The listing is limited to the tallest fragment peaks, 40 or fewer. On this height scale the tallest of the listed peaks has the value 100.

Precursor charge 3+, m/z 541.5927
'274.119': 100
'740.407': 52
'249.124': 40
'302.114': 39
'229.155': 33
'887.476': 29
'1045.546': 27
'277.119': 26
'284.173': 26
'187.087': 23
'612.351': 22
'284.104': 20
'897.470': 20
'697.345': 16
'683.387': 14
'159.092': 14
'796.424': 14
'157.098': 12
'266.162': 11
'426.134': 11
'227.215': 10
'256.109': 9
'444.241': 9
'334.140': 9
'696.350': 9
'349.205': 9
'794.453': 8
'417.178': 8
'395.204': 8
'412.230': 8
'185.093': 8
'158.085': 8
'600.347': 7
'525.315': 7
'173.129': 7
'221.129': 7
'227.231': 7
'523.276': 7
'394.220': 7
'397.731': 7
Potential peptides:
  DWFEGTFGASLQHK (confident)
PTMs: none | Chemical formula: C75H103N19O22 | Calculated mass: 1621.7525 Da | Protein: Alkylglycerone-phosphate synthase (agps, Q7ZVJ9) | Protein's organism: Danio rerio | Observed mass: 1621.756 Da
Peak annotations: 284.17 y_2, 412.23 y_3, 525.32 y_4, 612.35 y_5, 683.39 y_6, 740.41 y_7, 887.48 y_8, 444.24 y_8 2+, 1045.55 y_10, 523.28 y_10 2+, 302.11 b_2, 266.16 y_2-H2O, 394.22 y_3-H2O, 395.20 y_3-NH3, 284.10 b_2-H2O, 274.12 a_2, 221.13 int TF-CO, 249.12 int TF, 277.12 int FE, 334.14 int FEG, 159.09 immonium W

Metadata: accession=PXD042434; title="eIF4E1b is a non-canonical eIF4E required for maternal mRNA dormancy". Organism(s): Danio rerio. The protease here was trypsin. Note that fragmentation was by HCD.